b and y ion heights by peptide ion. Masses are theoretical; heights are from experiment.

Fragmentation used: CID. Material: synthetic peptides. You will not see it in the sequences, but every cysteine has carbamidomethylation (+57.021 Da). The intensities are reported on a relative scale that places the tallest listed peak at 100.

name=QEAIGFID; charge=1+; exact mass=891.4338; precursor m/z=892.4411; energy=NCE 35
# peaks
#1 329.146, 8% "b(3)"
#2 394.197, 3% "y(3)"
#3 442.230, 15% "b(4)"
#4 451.219, 8% "y(4)"
#5 499.251, 6% "b(5)"
#6 564.303, 29% "y(5)"
#7 635.340, 22% "y(6)"
#8 646.320, 64% "b(6)"
#9 759.404, 100% "b(7)"

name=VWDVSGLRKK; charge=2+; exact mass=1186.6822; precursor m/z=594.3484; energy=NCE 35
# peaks
#1 275.208, 6% "y(2)"
#2 286.155, 43% "b(2)"
#3 344.727, 3% "y(6)++"
#4 394.261, 16% "y(7)++"
#5 401.182, 88% "b(3)"
#6 431.309, 12% "y(3)"
#7 451.775, 29% "y(8)++"
#8 457.248, 3% "b(8)++"
#9 500.250, 12% "b(4)"
#10 521.296, 10% "b(9)++"
#11 544.814, 79% "y(9)++"
#12 587.282, 7% "b(5)"
#13 601.414, 29% "y(5)"
#14 644.304, 3% "b(6)"
#15 688.446, 100% "y(6)"
#16 757.388, 6% "b(7)"
#17 787.515, 62% "y(7)"
#18 902.542, 93% "y(8)"
#19 913.489, 16% "b(8)"
#20 1041.584, 43% "b(9)"

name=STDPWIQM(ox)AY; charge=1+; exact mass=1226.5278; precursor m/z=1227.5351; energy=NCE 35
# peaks
#1 400.154, 2% "y(3)"
#2 528.212, 20% "y(4)"
#3 587.246, 1% "b(5)"
#4 641.296, 10% "y(5)"
#5 700.330, 13% "b(6)"
#6 827.376, 2% "y(6)"
#7 828.389, 21% "b(7)"
#8 924.428, 71% "y(7)"
#9 975.424, 41% "b(8)"
#10 1039.455, 19% "y(8)"
#11 1046.461, 100% "b(9)"

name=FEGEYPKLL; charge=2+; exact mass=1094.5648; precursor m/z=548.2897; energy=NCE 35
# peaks
#1 245.186, 5% "y(2)"
#2 277.118, 42% "b(2)"
#3 334.140, 6% "b(3)"
#4 373.281, 5% "y(3)"
#5 426.200, 3% "b(7)++"
#6 463.182, 16% "b(4)"
#7 470.334, 41% "y(4)"
#8 474.755, 2% "y(8)++"
#9 482.742, 11% "b(8)++"
#10 626.246, 13% "b(5)"
#11 633.397, 35% "y(5)"
#12 723.298, 3% "b(6)"
#13 762.440, 5% "y(6)"
#14 819.461, 100% "y(7)"
#15 851.393, 11% "b(7)"
#16 948.504, 4% "y(8)"
#17 964.477, 16% "b(8)"